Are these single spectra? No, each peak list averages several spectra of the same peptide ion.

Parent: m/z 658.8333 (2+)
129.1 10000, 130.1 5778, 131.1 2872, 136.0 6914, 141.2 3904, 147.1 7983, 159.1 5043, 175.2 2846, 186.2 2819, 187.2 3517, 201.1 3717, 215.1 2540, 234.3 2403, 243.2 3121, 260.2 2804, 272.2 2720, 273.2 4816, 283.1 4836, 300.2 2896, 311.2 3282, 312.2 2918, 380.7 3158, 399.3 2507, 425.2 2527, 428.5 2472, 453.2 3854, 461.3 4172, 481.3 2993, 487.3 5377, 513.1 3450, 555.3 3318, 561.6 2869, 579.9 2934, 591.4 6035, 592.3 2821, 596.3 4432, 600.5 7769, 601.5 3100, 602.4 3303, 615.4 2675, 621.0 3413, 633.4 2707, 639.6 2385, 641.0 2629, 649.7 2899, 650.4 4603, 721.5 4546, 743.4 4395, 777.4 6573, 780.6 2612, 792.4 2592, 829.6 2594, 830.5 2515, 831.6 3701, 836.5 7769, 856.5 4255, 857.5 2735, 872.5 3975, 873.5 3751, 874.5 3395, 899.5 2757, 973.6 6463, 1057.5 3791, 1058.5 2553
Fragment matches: y1 (147.1); y2 (260.2); y4 (461.3); y6 (721.5); y7 (836.5); y8 (973.6); y8(2+) (487.3); y10(2+) (579.9); y11(2+) (615.4); b2 (159.1); b3 (273.2); b5 (481.3); b6 (596.3); b7 (743.4); b8 (856.5); b10 (1057.5); b2-H2O (141.2); b8 isotope (857.5); b10 isotope (1058.5)
Candidates, best first: {"SANAHDFISNLK": "near certain, 99%"}
PTMs: none
Calculated monoisotopic mass: 1315.6521 Da
Explained intensity: 34%

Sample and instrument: The analysed material came from Zea mays. MS2 fragmentation method: HCD. Expect fragment mass errors of up to 0.5 m/z.